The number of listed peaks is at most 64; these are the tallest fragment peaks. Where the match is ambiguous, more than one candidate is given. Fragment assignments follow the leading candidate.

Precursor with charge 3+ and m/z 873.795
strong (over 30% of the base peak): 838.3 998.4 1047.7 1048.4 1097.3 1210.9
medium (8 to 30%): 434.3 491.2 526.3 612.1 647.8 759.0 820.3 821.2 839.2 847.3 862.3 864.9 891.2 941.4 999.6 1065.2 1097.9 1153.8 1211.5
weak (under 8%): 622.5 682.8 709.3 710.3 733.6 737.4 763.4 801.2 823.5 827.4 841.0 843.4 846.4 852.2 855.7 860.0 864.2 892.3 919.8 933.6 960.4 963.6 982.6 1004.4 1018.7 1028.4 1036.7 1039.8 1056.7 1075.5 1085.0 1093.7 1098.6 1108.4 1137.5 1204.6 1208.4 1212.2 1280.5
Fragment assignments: b5 526.3 | y11^2 612.1 | y12^2 647.8 | y13^2 682.8 | y14^2 733.6 | y16^2 847.3 | b17^2 862.3 | y17^2 891.2 | y19^2 998.4 | y20^2 1047.7 | y21^2 1097.3 | y22^2 1153.8 | y11-H2O 1204.6 | y23^2 1210.9
Possible identities:
- AQNLVVDVSEVTAAPEVPEEAARPK (90%)
Calculated monoisotopic mass: 2618.3552 Da
Intensity explained: 47%
Cleavages seen: 12 of 24
Precursor neutral mass: 2618.363 Da
Residues whose order the peaks leave open: A1-Q2, D7-V8, E10-V11, P15-V17, P18-K25

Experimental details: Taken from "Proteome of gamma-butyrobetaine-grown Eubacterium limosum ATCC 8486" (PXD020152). Sample from Eubacterium limosum. The sample: strain: ATCC 8486; genome: CP019962.1; material: cells; treatment: gamma-butyrobetaine as growth substrate; dose: 50 mM; medium: defined anaerobic low salt medium. Proteins were cut into peptides with trypsin. The data come from Orbitrap Fusion. Fragment tolerance: 0.5 m/z.